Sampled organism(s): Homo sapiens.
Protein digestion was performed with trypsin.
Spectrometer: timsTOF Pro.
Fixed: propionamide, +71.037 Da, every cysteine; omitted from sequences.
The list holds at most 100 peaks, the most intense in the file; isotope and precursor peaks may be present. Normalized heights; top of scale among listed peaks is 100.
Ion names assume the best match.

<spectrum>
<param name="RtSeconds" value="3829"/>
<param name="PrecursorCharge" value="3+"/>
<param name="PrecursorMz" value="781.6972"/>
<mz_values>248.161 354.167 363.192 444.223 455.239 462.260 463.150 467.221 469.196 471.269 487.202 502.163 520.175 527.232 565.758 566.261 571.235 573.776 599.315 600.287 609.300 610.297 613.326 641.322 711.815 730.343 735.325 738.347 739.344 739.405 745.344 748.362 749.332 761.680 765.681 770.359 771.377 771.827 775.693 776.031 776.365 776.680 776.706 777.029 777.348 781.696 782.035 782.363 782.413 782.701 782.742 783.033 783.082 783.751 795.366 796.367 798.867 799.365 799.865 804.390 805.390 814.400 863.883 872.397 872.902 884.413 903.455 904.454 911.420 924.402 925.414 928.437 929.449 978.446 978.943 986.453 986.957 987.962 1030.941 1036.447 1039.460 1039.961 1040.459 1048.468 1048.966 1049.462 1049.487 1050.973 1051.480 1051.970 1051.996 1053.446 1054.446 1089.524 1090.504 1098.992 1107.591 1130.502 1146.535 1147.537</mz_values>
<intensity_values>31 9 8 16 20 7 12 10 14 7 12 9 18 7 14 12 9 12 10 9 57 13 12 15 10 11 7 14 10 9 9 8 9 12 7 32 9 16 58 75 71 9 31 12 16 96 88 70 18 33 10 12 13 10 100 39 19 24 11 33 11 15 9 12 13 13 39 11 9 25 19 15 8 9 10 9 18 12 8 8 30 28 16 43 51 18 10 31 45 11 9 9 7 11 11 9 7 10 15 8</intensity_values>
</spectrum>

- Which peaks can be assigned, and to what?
  248.161: y2; 363.192: y3; 462.260: y4; 599.315: y5; 814.400: y7; 928.437: y8; 1130.502: y10; 565.758: y10^2; 730.343: y13^2; 798.867: y14^2; 872.397: y15^2; 986.453: y17^2; 1050.973: y18^2; 487.202: b4; 600.287: b5; 884.413: b7; 1048.468: b18^2; 1098.992: b19^2; 911.420: y8-17; 354.167: b3-18; 469.196: b4-18; 863.883: b15-18^2; 1039.460: b18-18^2; 775.693: precursor-18^3; 781.696: precursor^3; 467.221: HTID internal; 566.261: y10^2 isotope; 776.031: precursor-18^3 isotope; 776.365: precursor-18^3 2nd isotope; 776.706: precursor-18^3 3rd isotope; 782.035: precursor^3 isotope; 782.363: precursor^3 2nd isotope; 782.701: precursor^3 3rd isotope; 799.365: y14^2 isotope; 799.865: y14^2 2nd isotope; 872.902: y15^2 isotope; 986.957: y17^2 isotope; 1039.961: b18-18^2 isotope; 1040.459: b18-18^2 2nd isotope; 1048.966: b18^2 isotope; 1049.462: b18^2 2nd isotope; 1051.480: y18^2 isotope

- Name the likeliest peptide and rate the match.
  ELEDLFHTIDSDNTNHVDTK [very strong, 99%]
Probable second peptide in the scan: AFVHWYVGEGM[Oxidation]EEGEFSEAR [z=3] - 455.239: b4; 609.300: y5; 641.322: b5; 795.366: y7; 903.455: b7; 924.402: y8; 1053.446: y9; 1146.535: b10